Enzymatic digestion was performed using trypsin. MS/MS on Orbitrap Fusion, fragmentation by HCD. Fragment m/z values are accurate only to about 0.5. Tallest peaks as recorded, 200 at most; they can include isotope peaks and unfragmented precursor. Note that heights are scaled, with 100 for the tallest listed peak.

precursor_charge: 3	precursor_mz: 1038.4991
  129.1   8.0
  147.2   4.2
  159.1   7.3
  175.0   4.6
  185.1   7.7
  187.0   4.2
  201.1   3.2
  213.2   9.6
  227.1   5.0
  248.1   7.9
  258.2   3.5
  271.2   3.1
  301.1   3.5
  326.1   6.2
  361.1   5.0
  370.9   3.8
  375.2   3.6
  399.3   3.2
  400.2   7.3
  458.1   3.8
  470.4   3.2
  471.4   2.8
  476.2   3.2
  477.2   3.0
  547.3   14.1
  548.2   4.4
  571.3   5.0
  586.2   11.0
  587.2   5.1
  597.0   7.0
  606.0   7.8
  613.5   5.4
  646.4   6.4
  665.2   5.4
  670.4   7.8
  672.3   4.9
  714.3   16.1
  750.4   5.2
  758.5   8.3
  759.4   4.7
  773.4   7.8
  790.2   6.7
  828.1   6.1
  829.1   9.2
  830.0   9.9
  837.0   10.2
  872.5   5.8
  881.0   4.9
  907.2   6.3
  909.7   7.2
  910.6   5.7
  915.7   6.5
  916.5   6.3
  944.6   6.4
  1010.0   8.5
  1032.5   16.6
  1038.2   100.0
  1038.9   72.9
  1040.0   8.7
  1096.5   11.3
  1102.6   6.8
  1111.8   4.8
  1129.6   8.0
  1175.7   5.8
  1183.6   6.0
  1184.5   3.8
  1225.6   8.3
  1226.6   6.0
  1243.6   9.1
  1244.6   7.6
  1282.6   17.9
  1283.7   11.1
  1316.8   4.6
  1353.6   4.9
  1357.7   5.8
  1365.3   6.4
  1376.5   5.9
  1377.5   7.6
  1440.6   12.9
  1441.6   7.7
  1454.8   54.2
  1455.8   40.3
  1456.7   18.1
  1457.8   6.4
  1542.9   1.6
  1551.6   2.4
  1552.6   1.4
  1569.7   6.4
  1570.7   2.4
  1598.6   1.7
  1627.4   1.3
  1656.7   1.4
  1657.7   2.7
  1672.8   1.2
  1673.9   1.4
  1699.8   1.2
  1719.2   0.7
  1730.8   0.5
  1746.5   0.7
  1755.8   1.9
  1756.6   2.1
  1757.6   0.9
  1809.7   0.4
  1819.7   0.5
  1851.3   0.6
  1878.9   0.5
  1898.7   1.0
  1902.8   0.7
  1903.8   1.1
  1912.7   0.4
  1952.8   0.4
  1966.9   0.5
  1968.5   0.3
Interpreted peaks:
ion	m/z
y1+ +K	147.2
y2+ +T	248.1
y3+ +I	361.1
y4+ +D	476.2
y5+ +A	547.3
y6+ +V	646.4
y10+	1096.5
y11+ +E	1225.6
y11++	613.5
y12+ +G	1282.6
y13+ +A	1353.6
y14+ +S	1440.6
y15+ +E	1569.7
y16+ +W	1755.8
y17+ +F	1902.8
b2+ +TR	258.2
b4+ +AA	400.2
b4++	201.1
b6+ +GE	586.2
b7+ +K	714.3
b12++	606.0
b13+ +F	1357.7
b15+ +WE	1672.8
b15++	837.0
b18++ +SAG	944.6
b22++	1183.6
b26++	1376.5
y1-H2O+	129.1
y15-H2O+	1551.6
b15-H2O++	828.1
a3+	301.1
prec-H2O+++	1032.5
imm. W	159.1
y5+ 13C	548.2
b6+ 13C	587.2
y11+ 13C	1226.6
y14+ 13C	1441.6
y15-H2O+ 13C	1552.6
y15+ 13C	1570.7
b15+ 13C	1673.9
y16+ 13C	1756.6
Top candidate: TRAAGEKPENGVFWESAGEGEYTVADITK as its M+1 isotope
How sure: 75%
Alternatives: TRAAGEKPEN(+0.98)GVFWESAGEGEYTVADITK (confidence 5%)
Observed mass: 3112.475 Da (M+1 peak)